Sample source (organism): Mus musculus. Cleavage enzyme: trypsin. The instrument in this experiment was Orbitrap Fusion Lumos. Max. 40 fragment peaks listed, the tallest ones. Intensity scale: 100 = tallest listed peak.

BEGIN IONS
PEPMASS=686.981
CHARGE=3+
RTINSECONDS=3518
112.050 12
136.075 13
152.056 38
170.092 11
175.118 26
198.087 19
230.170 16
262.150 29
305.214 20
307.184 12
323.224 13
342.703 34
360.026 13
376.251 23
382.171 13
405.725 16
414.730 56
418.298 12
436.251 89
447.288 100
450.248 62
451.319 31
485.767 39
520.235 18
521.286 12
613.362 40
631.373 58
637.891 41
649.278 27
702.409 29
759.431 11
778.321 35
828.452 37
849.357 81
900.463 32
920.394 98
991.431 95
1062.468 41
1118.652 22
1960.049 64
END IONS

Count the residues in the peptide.
18 residues.

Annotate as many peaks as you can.
175.118 y1, 262.150 y2, 305.214 whole tag, 376.251 b1, 447.288 b2, 520.235 y4, 613.362 b4-H2O, 631.373 b4, 649.278 y5, 702.409 b5, 759.431 b6, 778.321 y6, 828.452 b7-H3PO4, 849.357 y7, 920.394 y8, 991.431 y9, 1062.468 y10

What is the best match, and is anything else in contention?
(tmtpro)-AAPSAGS(ph)AAAAAEEEESR
Confidence in the match: 98%
Next best: none

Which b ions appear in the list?
b1, b2, b4, b5 and b6.

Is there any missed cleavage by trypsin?
None.

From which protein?
U3 small nucleolar RNA-associated protein 18 homolog (Utp18, Q5SSI6), residues 48 to 65.